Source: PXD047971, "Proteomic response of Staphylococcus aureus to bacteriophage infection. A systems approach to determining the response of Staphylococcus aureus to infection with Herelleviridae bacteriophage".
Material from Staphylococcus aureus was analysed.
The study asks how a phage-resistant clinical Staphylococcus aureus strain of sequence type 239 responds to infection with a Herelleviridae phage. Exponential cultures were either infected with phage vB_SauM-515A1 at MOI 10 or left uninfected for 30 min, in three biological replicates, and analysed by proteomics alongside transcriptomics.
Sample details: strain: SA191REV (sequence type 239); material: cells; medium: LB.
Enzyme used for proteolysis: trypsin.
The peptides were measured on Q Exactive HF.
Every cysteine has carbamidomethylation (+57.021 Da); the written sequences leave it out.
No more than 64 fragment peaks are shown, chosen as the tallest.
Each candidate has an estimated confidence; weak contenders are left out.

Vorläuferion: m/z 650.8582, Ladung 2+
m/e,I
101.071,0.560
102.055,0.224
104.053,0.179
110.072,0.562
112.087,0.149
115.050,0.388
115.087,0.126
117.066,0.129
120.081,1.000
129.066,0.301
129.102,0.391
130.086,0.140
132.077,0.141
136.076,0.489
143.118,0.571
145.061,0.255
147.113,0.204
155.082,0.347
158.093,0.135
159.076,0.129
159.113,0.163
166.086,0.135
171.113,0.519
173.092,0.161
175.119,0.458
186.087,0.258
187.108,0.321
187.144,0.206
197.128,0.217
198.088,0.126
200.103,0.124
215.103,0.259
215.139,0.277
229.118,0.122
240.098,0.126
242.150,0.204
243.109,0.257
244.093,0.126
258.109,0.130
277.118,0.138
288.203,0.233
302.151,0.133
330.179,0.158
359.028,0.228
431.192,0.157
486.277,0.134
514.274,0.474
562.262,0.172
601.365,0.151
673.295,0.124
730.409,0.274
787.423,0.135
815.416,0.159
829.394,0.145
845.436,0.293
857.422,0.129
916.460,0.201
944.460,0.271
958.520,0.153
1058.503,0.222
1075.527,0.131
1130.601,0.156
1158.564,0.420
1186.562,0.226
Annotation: y1 (175.119), y2 (288.203), y5 (601.365), y6 (730.409), y7 (845.436), y8 (958.520), y10 (1130.601), b2 (171.113), b3 (242.150), y1-NH3 (158.093), a2 (143.118), Imm-E (102.055), Imm-R-NH3 (112.087)
Peptide: AVATLDEAIELR
Confidence in the match: 99%
Modifications: none; Elemental formula: C56H97N15O20; Monoisotopic mass: 1299.7034 Da; Share of listed intensity explained: 23%; Source protein: Alanine racemase 1 (alr1, P63479); Residues: 63-74; Species: Staphylococcus aureus; Observed mass: 1299.702 Da; Residues the ladder does not order: A1-V2, A8-E10